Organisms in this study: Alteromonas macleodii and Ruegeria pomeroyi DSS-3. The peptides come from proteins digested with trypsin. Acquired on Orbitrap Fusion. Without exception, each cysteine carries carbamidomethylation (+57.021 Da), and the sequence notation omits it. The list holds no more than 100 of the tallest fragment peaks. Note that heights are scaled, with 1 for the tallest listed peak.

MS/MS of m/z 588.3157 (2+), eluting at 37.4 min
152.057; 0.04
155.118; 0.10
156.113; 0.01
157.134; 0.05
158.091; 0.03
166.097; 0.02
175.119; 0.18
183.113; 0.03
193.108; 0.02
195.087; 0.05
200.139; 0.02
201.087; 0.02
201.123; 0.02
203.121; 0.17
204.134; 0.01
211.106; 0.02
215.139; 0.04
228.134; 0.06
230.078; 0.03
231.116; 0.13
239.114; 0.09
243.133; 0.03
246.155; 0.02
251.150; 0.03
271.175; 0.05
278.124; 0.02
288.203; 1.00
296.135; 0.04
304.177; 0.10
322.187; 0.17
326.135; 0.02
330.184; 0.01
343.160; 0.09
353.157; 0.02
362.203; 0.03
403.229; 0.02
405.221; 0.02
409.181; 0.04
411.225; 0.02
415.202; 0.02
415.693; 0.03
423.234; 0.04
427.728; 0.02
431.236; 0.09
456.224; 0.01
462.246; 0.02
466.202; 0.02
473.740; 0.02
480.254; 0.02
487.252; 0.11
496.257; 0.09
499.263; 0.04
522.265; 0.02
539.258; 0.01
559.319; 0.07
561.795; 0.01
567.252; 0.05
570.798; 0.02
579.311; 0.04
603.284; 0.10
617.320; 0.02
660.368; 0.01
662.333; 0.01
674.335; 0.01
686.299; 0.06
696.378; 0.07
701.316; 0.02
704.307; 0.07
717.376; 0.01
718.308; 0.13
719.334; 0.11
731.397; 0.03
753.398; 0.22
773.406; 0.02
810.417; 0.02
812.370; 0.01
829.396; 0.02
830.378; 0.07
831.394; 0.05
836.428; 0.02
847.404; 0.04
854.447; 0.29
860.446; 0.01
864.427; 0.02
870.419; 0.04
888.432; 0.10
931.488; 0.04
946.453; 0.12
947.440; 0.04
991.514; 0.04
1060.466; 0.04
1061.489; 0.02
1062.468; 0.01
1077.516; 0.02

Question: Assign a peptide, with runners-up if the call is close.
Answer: ALHTGHGVDIR
Confidence: almost certain

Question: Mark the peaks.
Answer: 175.12 [y1+], 288.20 [y2+], 403.23 [y3+], 559.32 [y5+], 696.38 [y6+], 753.40 [y7+], 854.45 [y8+], 427.73 [y8++], 991.51 [y9+], 496.26 [y9++], 322.19 [b3+], 423.23 [b4+], 480.25 [b5+], 617.32 [b6+], 674.34 [b7+], 773.41 [b8+], 888.43 [b9+], 158.09 [y1-NH3+], 271.18 [y2-NH3+], 487.25 [y9-H2O++], 304.18 [b3-H2O+], 405.22 [b4-H2O+], 462.25 [b5-H2O+], 870.42 [b9-H2O+], 157.13 [a2+], 579.31 [precursor-H2O++], 195.09 [int(GH)], 239.11 [int(HT)], 251.15 [int(LH)], 278.12 [int(HTG-H2O)], 296.14 [int(HTG)], 353.16 [int(TGHG)], 409.18 [int(HGVD)]
Probable second peptide in the scan: INDIDGDGQAR, 2+, precursor 587.28. Ions: 228.13 [b2+], 246.16 [y2+], 343.16 [b3+], 431.24 [y4+], 603.28 [y6+], 718.31 [y7+], 831.39 [y8+], 1060.47 [y10+]